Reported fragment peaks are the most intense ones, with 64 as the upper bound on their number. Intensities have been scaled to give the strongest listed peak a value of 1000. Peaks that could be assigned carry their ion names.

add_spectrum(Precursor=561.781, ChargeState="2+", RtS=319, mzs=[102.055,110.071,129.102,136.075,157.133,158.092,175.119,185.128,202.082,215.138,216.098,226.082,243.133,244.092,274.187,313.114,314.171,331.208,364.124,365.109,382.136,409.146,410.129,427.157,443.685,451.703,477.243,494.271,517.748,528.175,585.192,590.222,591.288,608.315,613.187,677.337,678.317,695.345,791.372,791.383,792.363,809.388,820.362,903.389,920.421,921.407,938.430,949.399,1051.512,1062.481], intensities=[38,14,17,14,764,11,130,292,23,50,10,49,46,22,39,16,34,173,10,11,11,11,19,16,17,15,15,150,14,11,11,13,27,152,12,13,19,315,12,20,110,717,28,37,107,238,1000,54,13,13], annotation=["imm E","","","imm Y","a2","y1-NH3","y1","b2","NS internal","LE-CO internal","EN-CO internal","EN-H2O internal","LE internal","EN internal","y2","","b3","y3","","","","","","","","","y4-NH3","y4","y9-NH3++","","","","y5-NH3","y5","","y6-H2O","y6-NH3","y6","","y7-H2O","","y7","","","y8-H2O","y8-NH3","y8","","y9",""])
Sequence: ALENSNYGVR, 99%
Elemental formula: C47H75N15O17
Calculated monoisotopic mass: 1121.5465 Da
Cleavages seen: 9 of 9
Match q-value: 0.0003

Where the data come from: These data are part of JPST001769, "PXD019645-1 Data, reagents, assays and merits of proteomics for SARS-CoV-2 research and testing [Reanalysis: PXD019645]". The proteins had been digested by trypsin. Acquisition was done on Orbitrap Fusion Lumos.